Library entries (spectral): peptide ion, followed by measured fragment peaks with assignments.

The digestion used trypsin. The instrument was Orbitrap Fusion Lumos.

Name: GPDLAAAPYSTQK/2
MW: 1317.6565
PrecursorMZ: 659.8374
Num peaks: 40
101.0706 4 Imm-Q
127.0861 12 a2
129.1017 5 y1-18
155.0812 11 b2
175.1185 4
178.1912 4
187.1438 90
213.0870 15 internal PD
215.1386 23
230.1136 6 internal TQ
262.1509 5
270.1079 68 b3
302.1701 4
326.1704 5 internal PDL
341.1436 11
355.1967 23 a4
376.2179 9 y3
383.1917 7 b4
394.1714 6
409.2055 11
425.2147 4
426.2334 11 a5
431.1911 4
454.2292 7 b5
463.2496 12 y4
572.2784 11
700.3407 19
705.3570 4 y6-18
723.3660 63 y6
794.4017 31 y7
829.3862 7
865.4415 48 y8
916.4131 33
936.4767 47 y9
1017.4611 25
1049.5498 7
1068.4719 11
1086.4912 6
1104.4919 100
1164.5868 7 y11
ID confidence: firm

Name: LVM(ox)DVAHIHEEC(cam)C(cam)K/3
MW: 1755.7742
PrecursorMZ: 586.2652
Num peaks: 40
110.0711 18 Imm-H
129.1020 7 y1-18
136.0755 9
147.1125 7 y1
166.0860 8
185.1645 73 a2
209.1035 5 internal AH
213.1595 21 b2
221.1029 5
251.1505 6 internal HI
263.0692 8 internal M(ox)D
265.1282 6
307.1425 9 y2
362.1386 14 internal VM(ox)D
428.1933 20
431.6628 11 y6(2+)
467.1732 11 y3
494.2154 6
527.5718 6
548.5731 7 y13(3+)
570.2384 7
595.2745 6
596.2187 8 y4
725.2556 17 y5
727.3049 6
741.8272 8
790.3590 6
790.8498 9
862.3184 44 y6
975.4039 26 y7
1112.4451 12
1112.4634 23 y8
1171.5712 23
1183.4962 45 y9
1282.5631 27 y10
1397.5905 50 y11
1480.6285 66 y12-64
1527.6191 7
1544.6262 100 y12
1643.6859 18 y13
ID confidence: firm

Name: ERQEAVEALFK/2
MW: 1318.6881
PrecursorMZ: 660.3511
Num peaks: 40
105.0657 4
120.0807 18 Imm-F
129.1020 15 y1-18
130.0862 10 y1-17
131.1177 11
147.1126 23 y1
181.0605 3
216.0971 5
225.1223 6
242.1491 8
248.1595 7
249.0972 3
267.1076 4
276.1702 4 y2-18
294.1807 27 y2
319.1605 3
407.2648 4 y3
432.2457 4
458.2971 9
478.2989 6 y4
508.2779 3
614.2881 4 b5
646.2492 7
704.8475 8
713.3560 7 b6
807.4324 3
814.3866 3
842.3989 32 b7
885.4452 6 a8
901.4161 3
913.4351 47 b8
980.4311 9
998.5261 24 a9
1026.5188 45 b9
1077.4813 51
1145.5897 10 a10
1173.5895 16 b10
1190.6530 7 y10
1301.6838 11
1319.6906 100 precursor
ID confidence: firm

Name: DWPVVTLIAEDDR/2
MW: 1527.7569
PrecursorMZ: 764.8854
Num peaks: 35
105.4998 2
110.0710 3
132.0807 7
136.0193 4
142.0719 3
143.0444 7
148.1349 8
169.1331 55 internal PV-28
175.1187 23 y1
178.2137 6
187.0856 6
197.1280 54 internal PV
201.1229 6 internal VT
268.2013 4
274.1186 37 a2
284.1034 9 b2-18
290.1454 29 y2
296.1958 27 internal PVV
302.1131 31 b2
331.2367 4
379.2340 11
397.2439 9 internal PVVT
399.1665 14 b3
492.3177 5
510.3288 5 internal PVVTL
534.2115 6 y4
588.2316 5 y5-17
605.2505 32 y5
718.3367 42 y6
831.4202 31 y7
932.4640 100 y8
1031.5319 89 y9
1130.6096 23 y10
1227.6500 47 y11
1229.6680 6
ID confidence: firm

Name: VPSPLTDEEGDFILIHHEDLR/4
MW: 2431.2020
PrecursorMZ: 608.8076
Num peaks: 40
102.0548 32 Imm-E
110.0711 10 Imm-H
120.0806 44 Imm-F
157.1333 13
201.1224 9
217.0808 7 internal TD
233.1645 8 internal FI-28
245.0764 8 internal DE
261.1592 8 internal FI
288.2021 89 y2
320.1223 9 internal GDF
395.2297 8 internal PSPL
427.2170 12 internal PLTD
466.3007 8 a5
478.2603 9
494.2943 19 b5
519.1936 8 internal HHED
532.2705 13 y4
546.2894 10
556.2604 7 internal PLTDE
577.3363 8 b6-18
593.2964 7
669.3246 7
669.3303 53 y5
710.3688 40 b7
740.3569 10
745.3599 8
806.3876 99 y6
826.5134 9
839.4144 36 b8
858.4408 9
919.4724 51 y7
1032.5546 100 y8
1140.5132 13
1145.6428 38 y9
1292.7065 41 y10
1407.7347 14 y11
1464.7552 68 y12
1575.7842 10 y13-18
1594.8043 11
ID confidence: firm